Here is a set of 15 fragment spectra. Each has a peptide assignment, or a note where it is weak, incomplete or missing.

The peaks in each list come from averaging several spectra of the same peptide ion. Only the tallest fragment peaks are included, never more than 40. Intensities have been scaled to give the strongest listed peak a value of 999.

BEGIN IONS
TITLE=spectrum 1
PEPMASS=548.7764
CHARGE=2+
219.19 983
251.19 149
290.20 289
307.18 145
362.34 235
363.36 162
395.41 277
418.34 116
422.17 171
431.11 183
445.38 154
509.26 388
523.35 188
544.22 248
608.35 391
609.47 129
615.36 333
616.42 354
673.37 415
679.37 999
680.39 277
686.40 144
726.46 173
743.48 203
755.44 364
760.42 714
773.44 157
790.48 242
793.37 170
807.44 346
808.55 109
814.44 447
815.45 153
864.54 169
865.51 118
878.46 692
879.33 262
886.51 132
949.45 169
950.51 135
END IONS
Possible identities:
- FAAQAVM[Oxidation]GSAK	0.99
Explained intensity: 50%; Bonds covered: 8 of 10
What each peak is:
  362.34 y4
  509.26 y5
  608.35 y6
  679.37 y7
  807.44 y8
  878.46 y9
  949.45 y10
  219.19 b2
  290.20 b3
  418.34 b4
  950.51 b10
  395.41 y8-18^2+
  609.47 y6 isotope
  680.39 y7 isotope
  808.55 y8 isotope
  879.33 y9 isotope

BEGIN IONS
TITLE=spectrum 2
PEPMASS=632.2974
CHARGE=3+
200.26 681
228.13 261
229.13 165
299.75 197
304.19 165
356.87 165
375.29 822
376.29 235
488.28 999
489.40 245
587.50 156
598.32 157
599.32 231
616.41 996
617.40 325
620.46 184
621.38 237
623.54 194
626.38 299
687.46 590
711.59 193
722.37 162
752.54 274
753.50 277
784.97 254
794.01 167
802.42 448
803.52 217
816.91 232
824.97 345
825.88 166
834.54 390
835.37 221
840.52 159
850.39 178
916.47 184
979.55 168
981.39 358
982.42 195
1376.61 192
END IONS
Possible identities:
- NLYKESDENDAQIAER	0.99
Explained intensity: 66%; Bonds covered: 10 of 15
What each peak is:
  304.19 y2
  375.29 y3
  488.28 y4
  616.41 y5
  687.46 y6
  802.42 y7
  916.47 y8
  1376.61 y12
  834.54 y14^2+
  228.13 b2
  850.39 b7
  979.55 b8
  598.32 y5-18
  599.32 y5-17
  200.26 a2
  620.46 a5
  626.38 parent-18^3+
  376.29 y3 isotope
  489.40 y4 isotope
  617.40 y5 isotope
  803.52 y7 isotope

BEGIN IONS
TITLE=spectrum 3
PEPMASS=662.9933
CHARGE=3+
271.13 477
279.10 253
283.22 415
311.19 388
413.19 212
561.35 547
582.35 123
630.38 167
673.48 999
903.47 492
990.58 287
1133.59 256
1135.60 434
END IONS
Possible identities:
- LDYFSVQSGSN[Deamidated]DIATAAVK	0.60
What each peak is:
  673.48 y7
  903.47 y9
  990.58 y10

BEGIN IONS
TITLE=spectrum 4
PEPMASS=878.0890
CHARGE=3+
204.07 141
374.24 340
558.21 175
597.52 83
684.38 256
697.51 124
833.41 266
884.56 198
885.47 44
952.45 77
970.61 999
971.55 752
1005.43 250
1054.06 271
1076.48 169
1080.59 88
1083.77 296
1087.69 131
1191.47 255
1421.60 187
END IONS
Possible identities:
- DAAYHFQGDADN[Deamidated]DQLSVTPLVGLGK	0.90
Explained intensity: 80%; Bonds covered: 11 of 24
What each peak is:
  204.07 y2
  374.24 y4
  970.61 y10
  1083.77 y11
  558.21 b5
  833.41 b7
  1005.43 b9
  1076.48 b10
  1191.47 b11
  1421.60 b13
  1080.59 b20^2+
  952.45 y10-18
  597.52 y12-18^2+
  971.55 y10 isotope

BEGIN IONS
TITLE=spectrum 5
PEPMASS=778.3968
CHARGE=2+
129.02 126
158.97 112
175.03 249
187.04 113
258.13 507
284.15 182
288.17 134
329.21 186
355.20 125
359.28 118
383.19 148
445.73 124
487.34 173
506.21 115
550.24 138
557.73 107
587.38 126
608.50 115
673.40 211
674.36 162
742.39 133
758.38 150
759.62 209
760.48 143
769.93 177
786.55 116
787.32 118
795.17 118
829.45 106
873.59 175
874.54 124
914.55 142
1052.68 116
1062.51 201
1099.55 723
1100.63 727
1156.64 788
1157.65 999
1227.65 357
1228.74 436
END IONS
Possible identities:
- AGEAAGPESIWQAIR	0.99
Explained intensity: 48%; Bonds covered: 12 of 14
What each peak is:
  175.03 y1
  288.17 y2
  359.28 y3
  487.34 y4
  673.40 y5
  786.55 y6
  873.59 y7
  1099.55 y9
  550.24 y9^2+
  1156.64 y10
  1227.65 y11
  129.02 b2
  258.13 b3
  329.21 b4
  383.19 b5-17
  742.39 a9
  158.97 immonium W
  874.54 y7 isotope

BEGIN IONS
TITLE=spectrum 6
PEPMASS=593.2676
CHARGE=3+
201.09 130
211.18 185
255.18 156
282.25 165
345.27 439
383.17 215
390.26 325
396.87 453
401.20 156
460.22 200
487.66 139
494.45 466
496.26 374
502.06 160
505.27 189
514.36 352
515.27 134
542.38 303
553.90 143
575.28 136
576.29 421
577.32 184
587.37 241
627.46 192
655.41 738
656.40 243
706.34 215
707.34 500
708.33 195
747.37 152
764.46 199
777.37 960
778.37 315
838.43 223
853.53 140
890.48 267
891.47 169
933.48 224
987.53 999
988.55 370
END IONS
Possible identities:
- QVSFN[Deamidated]SIYMMADSGAR	0.90
Explained intensity: 30%; Bonds covered: 6 of 15
What each peak is:
  390.26 y4
  505.27 y5
  576.29 y6
  707.34 y7
  838.43 y8
  777.37 b7
  211.18 b2-17
  587.37 parent-18^3+
  708.33 y7 isotope
  778.37 b7 isotope

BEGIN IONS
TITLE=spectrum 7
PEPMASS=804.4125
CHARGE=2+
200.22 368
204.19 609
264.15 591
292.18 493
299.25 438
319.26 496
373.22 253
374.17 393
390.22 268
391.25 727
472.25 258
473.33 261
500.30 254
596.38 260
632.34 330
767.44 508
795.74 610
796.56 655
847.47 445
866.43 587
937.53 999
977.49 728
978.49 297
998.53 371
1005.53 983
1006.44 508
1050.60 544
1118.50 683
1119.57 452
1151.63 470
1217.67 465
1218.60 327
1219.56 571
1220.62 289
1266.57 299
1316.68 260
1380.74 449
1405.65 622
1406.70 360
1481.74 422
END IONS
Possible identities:
- QYVVISAGGHGSFGTK	0.90
Explained intensity: 42%; Bonds covered: 6 of 15
What each peak is:
  596.38 y6
  847.47 y9
  1005.53 y11
  1118.50 y12
  1217.67 y13
  1316.68 y14
  292.18 b2
  391.25 b3
  373.22 b3-18
  374.17 b3-17
  472.25 b4-18
  473.33 b4-17
  264.15 a2
  795.74 parent-18^2+
  1006.44 y11 isotope
  1119.57 y12 isotope
  1218.60 y13 isotope

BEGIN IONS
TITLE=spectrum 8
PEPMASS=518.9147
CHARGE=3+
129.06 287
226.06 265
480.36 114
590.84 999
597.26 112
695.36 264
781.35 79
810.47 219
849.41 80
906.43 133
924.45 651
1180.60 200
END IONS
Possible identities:
- NFIGQADNADHPQK	0.60
What each peak is:
  695.36 y6
  924.45 y8
  1180.60 y11
  590.84 y11^2+
  129.06 y1-18
  906.43 y8-18

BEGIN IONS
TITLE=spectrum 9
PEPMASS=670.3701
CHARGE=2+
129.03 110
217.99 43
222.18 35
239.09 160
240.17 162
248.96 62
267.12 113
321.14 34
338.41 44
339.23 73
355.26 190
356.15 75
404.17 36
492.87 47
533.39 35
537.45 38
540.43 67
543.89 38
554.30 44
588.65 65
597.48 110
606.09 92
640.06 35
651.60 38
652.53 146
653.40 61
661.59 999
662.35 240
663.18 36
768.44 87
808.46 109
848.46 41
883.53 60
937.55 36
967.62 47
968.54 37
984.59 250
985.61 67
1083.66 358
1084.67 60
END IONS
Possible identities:
- QKVTDVEGKHAK	0.99
Explained intensity: 63%; Bonds covered: 6 of 11
What each peak is:
  355.26 y3
  540.43 y5
  768.44 y7
  883.53 y8
  984.59 y9
  492.87 y9^2+
  1083.66 y10
  985.61 b9
  533.39 y10-18^2+
  239.09 b2-18
  240.17 b2-17
  339.23 b3-17
  554.30 b5-18
  597.48 b11^2+ or y11-18^2+
  661.59 parent-18^2+
  1084.67 y10 isotope

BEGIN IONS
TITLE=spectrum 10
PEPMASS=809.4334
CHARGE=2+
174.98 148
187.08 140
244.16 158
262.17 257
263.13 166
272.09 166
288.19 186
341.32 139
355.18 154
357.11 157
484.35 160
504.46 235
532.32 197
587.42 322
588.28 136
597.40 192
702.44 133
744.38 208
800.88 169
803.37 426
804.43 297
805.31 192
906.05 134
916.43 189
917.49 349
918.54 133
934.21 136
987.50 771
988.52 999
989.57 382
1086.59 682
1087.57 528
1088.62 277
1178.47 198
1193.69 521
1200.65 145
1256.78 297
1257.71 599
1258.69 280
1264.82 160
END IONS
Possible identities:
- FN[Deamidated]VGLVAITDVQNAR	0.98
Explained intensity: 38%; Bonds covered: 9 of 14
What each peak is:
  174.98 y1
  587.42 y5
  803.37 y7
  916.43 y8
  987.50 y9
  1086.59 y10
  1256.78 y12
  263.13 b2
  532.32 b5
  1258.69 b12
  702.44 y6 or b7
  588.28 y5 isotope
  1087.57 y10 isotope

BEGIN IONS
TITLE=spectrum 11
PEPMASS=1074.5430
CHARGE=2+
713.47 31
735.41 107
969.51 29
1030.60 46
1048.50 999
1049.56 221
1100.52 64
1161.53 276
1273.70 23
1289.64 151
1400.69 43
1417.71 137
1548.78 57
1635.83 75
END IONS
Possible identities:
- ILASQSMQQLPTDMQSTLR	0.90
Explained intensity: 99%; Bonds covered: 7 of 18
What each peak is:
  735.41 y6
  1048.50 y9
  1161.53 y10
  1289.64 y11
  1417.71 y12
  1548.78 y13
  1635.83 y14
  1100.52 b10
  1030.60 y9-18
  1400.69 y12-17
  713.47 b7-18
  969.51 b9-18
  1049.56 y9 isotope

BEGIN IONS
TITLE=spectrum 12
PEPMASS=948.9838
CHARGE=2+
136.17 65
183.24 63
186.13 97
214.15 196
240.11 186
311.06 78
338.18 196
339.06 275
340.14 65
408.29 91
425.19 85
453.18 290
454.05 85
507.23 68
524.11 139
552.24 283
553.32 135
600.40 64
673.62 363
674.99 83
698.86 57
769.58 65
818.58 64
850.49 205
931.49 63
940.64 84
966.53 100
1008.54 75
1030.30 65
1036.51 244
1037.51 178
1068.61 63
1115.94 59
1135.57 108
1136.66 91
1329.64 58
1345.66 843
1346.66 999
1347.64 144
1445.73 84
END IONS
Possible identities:
- Q[Gln->pyro-Glu]QVNVPLVADIHFDYR	0.99
Explained intensity: 56%; Bonds covered: 8 of 15
What each peak is:
  338.18 y2
  600.40 y4
  850.49 y6
  1036.51 y8
  1135.57 y9
  1345.66 y11
  673.62 y11^2+
  240.11 b2
  339.06 b3
  552.24 b5
  311.06 a3
  425.19 a4
  453.18 y3 or b4
  136.17 immonium Y
  553.32 b5 isotope
  1037.51 y8 isotope
  1136.66 y9 isotope

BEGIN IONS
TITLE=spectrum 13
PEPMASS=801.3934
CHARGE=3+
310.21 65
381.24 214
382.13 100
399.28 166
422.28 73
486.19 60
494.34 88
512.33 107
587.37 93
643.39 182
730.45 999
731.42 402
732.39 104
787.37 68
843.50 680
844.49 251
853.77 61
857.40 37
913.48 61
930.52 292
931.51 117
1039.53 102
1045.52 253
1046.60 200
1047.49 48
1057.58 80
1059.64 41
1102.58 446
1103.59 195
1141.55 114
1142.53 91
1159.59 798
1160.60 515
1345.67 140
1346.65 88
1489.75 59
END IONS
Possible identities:
- LAPSLTLGC[Carbamidomethyl]GSWGGN[Deamidated]SISENVGPK	0.85
- LAPSLTLGC[Carbamidomethyl]GSWGGNSISEN[Deamidated]VGPK	0.05
The peaks do not settle the modification site.
Explained intensity: 83%; Bonds covered: 10 of 23
What each peak is (top candidate):
  643.39 y6
  730.45 y7
  843.50 y8
  422.28 y8^2+
  930.52 y9
  1045.52 y10
  1102.58 y11
  1159.59 y12
  1345.67 y13
  1489.75 y15
  853.77 y17^2+
  1057.58 b11
  1141.55 y12-18
  1039.53 b11-18
  731.42 y7 isotope
  844.49 y8 isotope
  931.51 y9 isotope
  1046.60 y10 isotope
  1103.59 y11 isotope
  1142.53 y12-18 isotope
  1160.60 y12 isotope
  1346.65 y13 isotope

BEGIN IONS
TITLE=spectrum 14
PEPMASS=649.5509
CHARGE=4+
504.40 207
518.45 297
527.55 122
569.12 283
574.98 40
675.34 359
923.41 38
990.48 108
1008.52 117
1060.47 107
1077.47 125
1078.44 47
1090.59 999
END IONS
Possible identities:
- RDVRPPAGWEEPGASNNSGDN[Deamidated]GSPK	0.85
Explained intensity: 42%; Bonds covered: 6 of 24
What each peak is:
  675.34 y7
  990.48 y10
  1077.47 y11
  574.98 y12^2+
  527.55 b4
  518.45 b9^2+
  1060.47 y11-17
  1078.44 y11 isotope

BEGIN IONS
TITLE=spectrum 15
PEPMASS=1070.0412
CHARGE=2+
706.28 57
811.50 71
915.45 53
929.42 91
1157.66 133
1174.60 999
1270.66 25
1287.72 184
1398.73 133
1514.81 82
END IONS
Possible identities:
- GMFTTSVQLPSGSTQQQTLK	0.60
What each peak is:
  1174.60 y11
  1287.72 y12
  1514.81 y14
  915.45 y8-18
  1157.66 y11-17
  1270.66 y12-17
  1398.73 y13-17
  706.28 b7-18

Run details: Sample origin: Escherichia coli. Tandem mass spectra were obtained by HCD. Fragment tolerance: 0.5 m/z.